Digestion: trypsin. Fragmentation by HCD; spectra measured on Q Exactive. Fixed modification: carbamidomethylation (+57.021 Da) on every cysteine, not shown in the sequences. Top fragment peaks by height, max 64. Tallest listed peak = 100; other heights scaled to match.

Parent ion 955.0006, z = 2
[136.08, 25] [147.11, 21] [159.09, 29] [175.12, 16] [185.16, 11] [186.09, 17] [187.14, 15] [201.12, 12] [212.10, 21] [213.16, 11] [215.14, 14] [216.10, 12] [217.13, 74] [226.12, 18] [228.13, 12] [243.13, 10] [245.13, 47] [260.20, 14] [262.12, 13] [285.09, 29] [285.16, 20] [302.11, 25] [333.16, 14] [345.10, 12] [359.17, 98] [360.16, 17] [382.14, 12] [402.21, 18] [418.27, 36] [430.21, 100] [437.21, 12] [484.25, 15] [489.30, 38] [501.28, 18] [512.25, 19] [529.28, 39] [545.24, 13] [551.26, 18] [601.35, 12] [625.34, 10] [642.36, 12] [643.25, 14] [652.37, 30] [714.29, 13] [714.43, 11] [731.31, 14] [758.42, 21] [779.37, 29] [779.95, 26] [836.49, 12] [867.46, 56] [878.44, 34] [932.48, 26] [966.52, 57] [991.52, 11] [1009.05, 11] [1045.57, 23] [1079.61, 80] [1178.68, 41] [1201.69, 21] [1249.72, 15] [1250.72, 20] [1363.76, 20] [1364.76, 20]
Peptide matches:
  WDPFNAVIVSQYAGTLK 99%
Modified residues: none | Chemical formula: C90H133N21O25 | Calculated monoisotopic mass: 1907.9781 Da | Error: +4.4 ppm | Intensity explained: 55% | Cleavages seen: 12 of 16 | Observed mass: 1907.987 Da
Fragment matches:
[136.08, 25][immonium Y] [147.11, 21][y1] [159.09, 29][immonium W] [175.12, 16][unknown] [185.16, 11][unknown] [186.09, 17][unknown] [187.14, 15][unknown] [201.12, 12][unknown] [212.10, 21][unknown] [213.16, 11][unknown] [215.14, 14][unknown] [216.10, 12][unknown] [217.13, 74][unknown] [226.12, 18][unknown] [228.13, 12][unknown] [243.13, 10][unknown] [245.13, 47][unknown] [260.20, 14][y2] [262.12, 13][unknown] [285.09, 29][unknown] [285.16, 20][int(NAV)] [302.11, 25][b2] [333.16, 14][int(FNA)] [345.10, 12][unknown] [359.17, 98][int(PFN)] [360.16, 17][int(DPF)] [382.14, 12][unknown] [402.21, 18][unknown] [418.27, 36][y4] [430.21, 100][int(PFNA)] [437.21, 12][unknown] [484.25, 15][unknown] [489.30, 38][y5] [501.28, 18][unknown] [512.25, 19][unknown] [529.28, 39][int(PFNAV)] [545.24, 13][unknown] [551.26, 18][unknown] [601.35, 12][unknown] [625.34, 10][unknown] [642.36, 12][int(PFNAVI)] [643.25, 14][b5-NH3] [652.37, 30][y6] [714.29, 13][b6-NH3] [714.43, 11][unknown] [731.31, 14][b6] [758.42, 21][unknown] [779.37, 29][unknown] [779.95, 26][unknown] [836.49, 12][unknown] [867.46, 56][y8] [878.44, 34][unknown] [932.48, 26][unknown] [966.52, 57][y9] [991.52, 11][unknown] [1009.05, 11][unknown] [1045.57, 23][unknown] [1079.61, 80][y10] [1178.68, 41][y11] [1201.69, 21][unknown] [1249.72, 15][y12] [1250.72, 20][y12 M+1] [1363.76, 20][y13] [1364.76, 20][y13 M+1]